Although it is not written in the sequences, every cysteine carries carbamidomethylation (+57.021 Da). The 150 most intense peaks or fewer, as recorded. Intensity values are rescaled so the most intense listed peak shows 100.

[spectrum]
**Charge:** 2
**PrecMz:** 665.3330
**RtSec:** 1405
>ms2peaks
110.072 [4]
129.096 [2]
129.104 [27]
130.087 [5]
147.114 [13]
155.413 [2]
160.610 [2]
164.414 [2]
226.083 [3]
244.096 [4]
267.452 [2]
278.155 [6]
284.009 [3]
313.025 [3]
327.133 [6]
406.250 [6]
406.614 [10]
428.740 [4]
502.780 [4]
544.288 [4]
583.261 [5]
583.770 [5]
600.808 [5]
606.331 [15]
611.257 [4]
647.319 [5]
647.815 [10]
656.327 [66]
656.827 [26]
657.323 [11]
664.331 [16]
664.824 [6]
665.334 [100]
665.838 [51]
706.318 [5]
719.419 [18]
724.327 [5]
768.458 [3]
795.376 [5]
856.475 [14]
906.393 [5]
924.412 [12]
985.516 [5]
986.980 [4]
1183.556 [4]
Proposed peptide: ENTEHLAEKMK
Est. probability: 0.99
Modified residues: none | Molecular formula: C55H92N16O20S | Theoretical neutral mass: 1328.6395 Da | Backbone bonds with an ion: 10 of 10 | Species: Homo sapiens | Neutral mass: 1328.651 Da | Stretches of unproven order: none
Fragment ions: precursor++ 665.334, precursor-H2O++ 656.327, precursor++ isotope 665.838, y1-H2O 129.104, precursor-H2O++ isotope 656.827, y6 719.419, y5 606.331, y7 856.475, y1 147.114, b8 924.412, precursor-H2O++ 2nd isotope 657.323, y2 278.155, b3-H2O 327.133, y3 406.250, b6 724.327, b7 795.376, b10-NH3++ 583.770, y1-NH3 130.087, b8-H2O 906.393, y10++ 600.808, b6-H2O 706.318, y8 985.516, y7++ 428.740, b10 1183.556, Imm-H 110.072, b2 244.096, b2-H2O 226.083

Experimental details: The origin of the sample is Homo sapiens. Digestion enzyme: trypsin. Precursor fragmentation: HCD.